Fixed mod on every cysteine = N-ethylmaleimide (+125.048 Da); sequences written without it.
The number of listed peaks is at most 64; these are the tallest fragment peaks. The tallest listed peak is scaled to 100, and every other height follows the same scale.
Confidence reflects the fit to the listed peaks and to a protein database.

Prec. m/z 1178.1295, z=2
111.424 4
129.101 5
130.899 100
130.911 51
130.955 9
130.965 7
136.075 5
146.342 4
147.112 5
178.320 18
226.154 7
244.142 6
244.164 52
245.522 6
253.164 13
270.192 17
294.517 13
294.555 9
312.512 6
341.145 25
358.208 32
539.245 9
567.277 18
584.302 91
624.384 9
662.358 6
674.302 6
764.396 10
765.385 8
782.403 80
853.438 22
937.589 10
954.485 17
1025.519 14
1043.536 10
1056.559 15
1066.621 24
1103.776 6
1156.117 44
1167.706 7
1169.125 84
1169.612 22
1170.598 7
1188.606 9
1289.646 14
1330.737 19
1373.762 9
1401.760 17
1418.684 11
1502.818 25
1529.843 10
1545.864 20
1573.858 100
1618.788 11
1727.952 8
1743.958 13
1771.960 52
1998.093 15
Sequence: LRPGSILTVETYATAPTPENPK - 99%
Elemental formula: C105H171N27O34; Precursor mass error: -1.6 ppm; Matched intensity: 72%; Source protein: Putative 50s ribosomal protein l19 (FGENESH: predicted gene_6.330, A0A0K3CG46); Residues: 102-123; Species: Rhodotorula toruloides
Assignments: 147.112 y1; 244.164 y2; 358.208 y3; 584.302 y5; 782.403 y7; 853.438 y8; 954.485 y9; 1025.519 y10; 1188.606 y11; 1289.646 y12; 1418.684 y13; 1618.788 y15; 1043.536 y20++; 270.192 b2; 624.384 b6; 937.589 b9; 1066.621 b10; 1330.737 b12; 1401.760 b13; 1502.818 b14; 1573.858 b15; 1771.960 b17; 1056.559 b20++; 129.101 y1-H2O; 226.154 y2-H2O; 567.277 y5-NH3; 764.396 y7-H2O; 765.385 y7-NH3; 253.164 b2-NH3; 1545.864 a15; 1743.958 a17; 1169.125 prec-H2O++; 1169.612 prec-NH3++; 341.145 PEN internal; 539.245 PTPEN internal; 136.075 Imm-Y

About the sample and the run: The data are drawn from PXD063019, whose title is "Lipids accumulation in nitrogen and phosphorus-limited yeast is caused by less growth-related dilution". Species in the dataset: Yarrowia lipolytica and Rhodotorula toruloides. Recorded for this sample: strain: IFO0880; material: cells; method: label-free data-dependent acquisition, Orbitrap Fusion Lumos. Protein digestion was performed with trypsin. Fragmented by HCD.